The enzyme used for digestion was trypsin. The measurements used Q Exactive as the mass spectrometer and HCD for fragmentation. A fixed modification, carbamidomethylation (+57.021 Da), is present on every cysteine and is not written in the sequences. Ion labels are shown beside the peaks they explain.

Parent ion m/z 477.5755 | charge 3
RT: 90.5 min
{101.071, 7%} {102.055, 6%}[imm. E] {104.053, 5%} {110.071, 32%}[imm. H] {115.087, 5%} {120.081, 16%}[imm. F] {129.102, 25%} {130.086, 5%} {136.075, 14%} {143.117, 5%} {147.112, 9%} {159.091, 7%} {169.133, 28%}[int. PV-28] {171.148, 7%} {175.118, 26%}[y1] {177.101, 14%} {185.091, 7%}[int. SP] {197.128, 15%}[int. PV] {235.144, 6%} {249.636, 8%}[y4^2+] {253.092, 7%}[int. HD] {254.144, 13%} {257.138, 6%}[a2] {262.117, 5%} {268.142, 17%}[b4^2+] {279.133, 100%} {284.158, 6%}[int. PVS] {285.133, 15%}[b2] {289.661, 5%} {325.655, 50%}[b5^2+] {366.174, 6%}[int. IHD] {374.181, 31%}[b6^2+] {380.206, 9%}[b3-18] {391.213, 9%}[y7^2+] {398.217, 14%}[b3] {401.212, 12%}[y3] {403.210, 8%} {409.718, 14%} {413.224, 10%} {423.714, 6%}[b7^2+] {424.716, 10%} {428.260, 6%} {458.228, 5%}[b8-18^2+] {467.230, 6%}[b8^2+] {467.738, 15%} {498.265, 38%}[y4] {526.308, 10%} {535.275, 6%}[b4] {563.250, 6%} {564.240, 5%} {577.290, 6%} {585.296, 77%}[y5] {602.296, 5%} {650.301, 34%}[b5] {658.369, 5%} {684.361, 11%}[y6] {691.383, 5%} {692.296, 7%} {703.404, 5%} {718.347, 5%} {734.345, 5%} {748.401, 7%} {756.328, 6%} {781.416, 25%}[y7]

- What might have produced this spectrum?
  HFIHDPVSPPER (0.99)

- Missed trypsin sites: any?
  Zero.

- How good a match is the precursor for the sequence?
  Calculated m/z 477.5774 implies an error of -3.9 ppm.

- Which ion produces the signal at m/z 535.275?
  The ion b4 gives the peak at m/z 535.275; it corresponds to the first 4 residues (HFIH), charge 1+.